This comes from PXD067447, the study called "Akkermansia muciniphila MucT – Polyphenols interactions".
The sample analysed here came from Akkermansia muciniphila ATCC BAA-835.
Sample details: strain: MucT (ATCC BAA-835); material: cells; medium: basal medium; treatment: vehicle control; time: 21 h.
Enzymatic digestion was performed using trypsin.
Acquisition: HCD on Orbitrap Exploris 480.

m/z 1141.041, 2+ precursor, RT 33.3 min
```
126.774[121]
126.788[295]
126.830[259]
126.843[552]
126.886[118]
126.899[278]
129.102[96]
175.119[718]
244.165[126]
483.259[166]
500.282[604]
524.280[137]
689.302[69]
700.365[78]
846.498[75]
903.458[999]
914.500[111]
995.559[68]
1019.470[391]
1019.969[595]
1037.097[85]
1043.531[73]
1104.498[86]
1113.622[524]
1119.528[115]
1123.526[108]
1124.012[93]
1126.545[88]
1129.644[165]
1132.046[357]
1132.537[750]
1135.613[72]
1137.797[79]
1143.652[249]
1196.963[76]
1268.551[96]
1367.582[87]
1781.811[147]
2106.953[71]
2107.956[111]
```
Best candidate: WSSDGREGYSIETLAEPLDR, 90%
Formula: C98H149N27O36; Calculated monoisotopic mass: 2280.0659 Da; Backbone bonds with an ion: 7 of 19; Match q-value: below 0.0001; Species: Akkermansia muciniphila; Order not fixed by the main ion series: W1-D4, G5-R6, E7-I11, T13-L14, A15-E16, P17-D19
Explained peaks: 175.119 y(1), 500.282 y(4), 700.365 y(6), 914.500 y(8), 1043.531 y(9), 903.458 y(16) 2+, 689.302 b(6), 1367.582 b(12), 1781.811 b(16), 2106.953 b(19), 483.259 y(4)-NH3, 1132.046 precursor-H2O 2+, 1132.537 precursor-NH3 2+, 2107.956 b(19) isotope